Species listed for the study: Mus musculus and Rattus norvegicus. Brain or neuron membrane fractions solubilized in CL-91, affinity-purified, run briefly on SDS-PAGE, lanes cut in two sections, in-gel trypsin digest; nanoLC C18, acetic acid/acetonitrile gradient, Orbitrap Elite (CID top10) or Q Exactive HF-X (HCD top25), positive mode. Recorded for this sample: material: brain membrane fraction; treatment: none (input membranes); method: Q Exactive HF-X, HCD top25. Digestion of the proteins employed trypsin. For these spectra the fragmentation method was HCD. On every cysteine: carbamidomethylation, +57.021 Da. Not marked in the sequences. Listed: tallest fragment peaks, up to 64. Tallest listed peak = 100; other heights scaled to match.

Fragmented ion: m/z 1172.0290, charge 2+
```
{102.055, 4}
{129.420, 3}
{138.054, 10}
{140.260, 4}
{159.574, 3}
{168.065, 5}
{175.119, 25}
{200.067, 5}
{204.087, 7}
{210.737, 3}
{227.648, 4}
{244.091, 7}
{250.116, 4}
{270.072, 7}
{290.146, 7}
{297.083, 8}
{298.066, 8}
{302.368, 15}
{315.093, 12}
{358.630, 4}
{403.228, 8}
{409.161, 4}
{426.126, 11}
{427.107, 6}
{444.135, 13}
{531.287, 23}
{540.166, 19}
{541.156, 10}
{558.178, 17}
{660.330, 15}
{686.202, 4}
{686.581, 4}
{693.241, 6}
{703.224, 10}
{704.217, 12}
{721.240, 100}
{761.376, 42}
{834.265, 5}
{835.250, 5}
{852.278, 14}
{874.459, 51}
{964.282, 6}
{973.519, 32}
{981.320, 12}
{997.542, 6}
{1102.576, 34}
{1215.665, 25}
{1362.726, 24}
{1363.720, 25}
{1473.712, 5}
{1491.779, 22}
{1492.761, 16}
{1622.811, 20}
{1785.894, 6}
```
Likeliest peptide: [Formyl]-NGDENYMEFLEVLTEQLDR
Reliability: 65%
Close rivals: anything else (prob. 35%)
Fragment annotation:
```
{102.055, 4} (Imm-E)
{129.420, 3} (?)
{138.054, 10} (?)
{140.260, 4} (?)
{159.574, 3} (?)
{168.065, 5} (?)
{175.119, 25} (y1)
{200.067, 5} (b2)
{204.087, 7} (?)
{210.737, 3} (?)
{227.648, 4} (?)
{244.091, 7} (int. EN)
{250.116, 4} (?)
{270.072, 7} (?)
{290.146, 7} (y2)
{297.083, 8} (b3-H2O)
{298.066, 8} (b3-NH3)
{302.368, 15} (?)
{315.093, 12} (b3)
{358.630, 4} (?)
{403.228, 8} (y3)
{409.161, 4} (?)
{426.126, 11} (b4-H2O)
{427.107, 6} (b4-NH3)
{444.135, 13} (b4)
{531.287, 23} (y4)
{540.166, 19} (b5-H2O)
{541.156, 10} (b5-NH3)
{558.178, 17} (b5)
{660.330, 15} (y5)
{686.202, 4} (?)
{686.581, 4} (?)
{693.241, 6} (a6)
{703.224, 10} (b6-H2O)
{704.217, 12} (b6-NH3)
{721.240, 100} (b6)
{761.376, 42} (y6)
{834.265, 5} (b7-H2O)
{835.250, 5} (b7-NH3)
{852.278, 14} (b7)
{874.459, 51} (y7)
{964.282, 6} (b8-NH3)
{973.519, 32} (y8)
{981.320, 12} (b8)
{997.542, 6} (?)
{1102.576, 34} (y9)
{1215.665, 25} (y10)
{1362.726, 24} (y11)
{1363.720, 25} (y11 13C)
{1473.712, 5} (?)
{1491.779, 22} (y12)
{1492.761, 16} (y12 13C)
{1622.811, 20} (y13)
{1785.894, 6} (y14)
```